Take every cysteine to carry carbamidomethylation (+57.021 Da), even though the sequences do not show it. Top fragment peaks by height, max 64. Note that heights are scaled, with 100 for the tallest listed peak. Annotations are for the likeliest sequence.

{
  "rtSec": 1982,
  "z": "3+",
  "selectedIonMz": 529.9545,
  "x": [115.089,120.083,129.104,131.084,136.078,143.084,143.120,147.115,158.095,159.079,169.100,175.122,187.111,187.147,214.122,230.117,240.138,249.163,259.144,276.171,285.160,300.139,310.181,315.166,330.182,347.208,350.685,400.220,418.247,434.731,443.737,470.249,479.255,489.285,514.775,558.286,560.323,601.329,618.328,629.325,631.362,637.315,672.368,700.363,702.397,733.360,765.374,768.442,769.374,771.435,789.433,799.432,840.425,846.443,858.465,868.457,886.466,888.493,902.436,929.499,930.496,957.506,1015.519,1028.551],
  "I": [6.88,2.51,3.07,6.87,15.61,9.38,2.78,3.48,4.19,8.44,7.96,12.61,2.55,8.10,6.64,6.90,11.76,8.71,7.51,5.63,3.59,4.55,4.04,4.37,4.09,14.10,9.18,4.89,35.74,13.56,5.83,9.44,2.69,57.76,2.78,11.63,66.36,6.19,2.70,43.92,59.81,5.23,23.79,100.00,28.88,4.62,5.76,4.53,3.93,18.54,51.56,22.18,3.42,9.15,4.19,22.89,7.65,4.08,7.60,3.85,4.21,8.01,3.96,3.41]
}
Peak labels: 175.12 = y1+ +R; 276.17 = y2+ +T; 347.21 = y3+ +A; 418.25 = y4+ +A; 489.29 = y5+ +A; 560.32 = y6+ +A; 631.36 = y7+ +A; 702.40 = y8+ +A; 789.43 = y9+ +S; 558.29 = b5+; 629.33 = b6+ +A; 315.17 = b6++; 700.36 = b7+ +A; 350.69 = b7++; 799.43 = b8+ +V; 400.22 = b8++; 886.47 = b9+ +S; 443.74 = b9++; 957.51 = b10+ +A; 479.26 = b10++; 1028.55 = b11+ +A; 514.78 = b11++; 158.10 = y1-NH3+; 259.14 = y2-NH3+; 330.18 = y3-NH3+; 868.46 = b9-H2O+; 434.73 = b9-H2O++; 470.25 = b10-H2O++; 601.33 = a6+; 672.37 = a7+; 771.44 = a8+; 858.47 = a9+; 115.09 = internal AA-CO; 131.08 = internal SA-CO; 143.08 = internal AA; 159.08 = internal SA; 169.10 = internal VS-H2O; 187.11 = internal VS; 214.12 = internal AAA; 230.12 = internal SAA; 285.16 = internal AAAA
Interpretation: RWGSAAAVSAAAAAATR [0.99]
Modified residues: none
Formula: C67H110N24O21
Theoretical neutral mass: 1586.8277 Da
Precursor mass error: +8.8 ppm
Backbone bonds with an ion: 12 of 16
Residues the ladder does not order: R1-A5

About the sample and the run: Sample from Homo sapiens. Peptide fragmentation: HCD.